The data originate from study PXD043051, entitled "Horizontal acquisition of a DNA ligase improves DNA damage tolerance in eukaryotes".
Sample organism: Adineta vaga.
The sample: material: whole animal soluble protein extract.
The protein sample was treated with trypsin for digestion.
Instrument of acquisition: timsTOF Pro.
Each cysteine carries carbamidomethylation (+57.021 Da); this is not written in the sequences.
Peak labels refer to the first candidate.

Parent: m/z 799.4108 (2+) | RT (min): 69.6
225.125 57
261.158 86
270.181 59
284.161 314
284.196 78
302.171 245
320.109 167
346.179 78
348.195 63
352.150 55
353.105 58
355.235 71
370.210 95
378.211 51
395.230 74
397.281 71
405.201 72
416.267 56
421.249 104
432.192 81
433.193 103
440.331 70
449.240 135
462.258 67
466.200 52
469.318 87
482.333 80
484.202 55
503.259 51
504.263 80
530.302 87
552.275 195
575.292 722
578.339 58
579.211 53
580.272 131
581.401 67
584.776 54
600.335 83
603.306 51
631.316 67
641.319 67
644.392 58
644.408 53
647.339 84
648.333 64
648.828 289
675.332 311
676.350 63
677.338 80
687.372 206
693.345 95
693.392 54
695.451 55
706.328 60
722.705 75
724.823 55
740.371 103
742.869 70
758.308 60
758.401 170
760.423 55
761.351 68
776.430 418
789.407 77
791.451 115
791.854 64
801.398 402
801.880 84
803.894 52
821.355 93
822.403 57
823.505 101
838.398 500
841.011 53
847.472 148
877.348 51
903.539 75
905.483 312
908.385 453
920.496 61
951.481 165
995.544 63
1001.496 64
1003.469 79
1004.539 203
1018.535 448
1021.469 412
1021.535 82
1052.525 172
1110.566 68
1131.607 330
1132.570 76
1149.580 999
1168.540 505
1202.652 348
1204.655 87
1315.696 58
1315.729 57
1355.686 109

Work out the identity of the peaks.
y4 at 504.263, y6 +GN at 675.332, y7 +Y at 838.398, y8 +I at 951.481, y9 +T at 1052.525, y10 +P at 1149.580, y10(2+) at 575.292, y11(2+) +F at 648.828, b3 +TSL at 302.171, b4 +F at 449.240, b6 +PT at 647.339, b7 +I at 760.423, y13-NH3(2+) at 740.371, b3-H2O at 284.161, b8-H2O at 905.483, internal FPT at 346.179, internal SLF at 348.195

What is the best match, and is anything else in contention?
- TSLFPTIYGNDEIK, probability 0.99